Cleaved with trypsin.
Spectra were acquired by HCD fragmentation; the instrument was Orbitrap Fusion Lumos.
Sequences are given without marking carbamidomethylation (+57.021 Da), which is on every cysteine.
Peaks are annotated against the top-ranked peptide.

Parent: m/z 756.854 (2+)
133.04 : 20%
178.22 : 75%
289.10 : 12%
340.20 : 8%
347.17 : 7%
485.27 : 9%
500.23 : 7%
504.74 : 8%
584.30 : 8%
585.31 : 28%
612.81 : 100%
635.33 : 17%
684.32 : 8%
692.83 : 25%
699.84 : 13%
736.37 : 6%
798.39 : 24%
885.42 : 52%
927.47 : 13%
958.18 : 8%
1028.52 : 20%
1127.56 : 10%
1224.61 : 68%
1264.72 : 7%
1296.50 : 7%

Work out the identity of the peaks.
C(cam) immonium (133.04), b3 (289.10), PK(+114.04) internal (340.20), CPK(+114.04) internal (500.23), y10^2+ (612.81), y6 (635.33), y11^2+ (692.83), y7 (798.39), y8 (885.42), y9 (1127.56), y10 (1224.61)

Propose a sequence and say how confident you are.
- GACPK(+114.04)SYGFNAAR, 0.99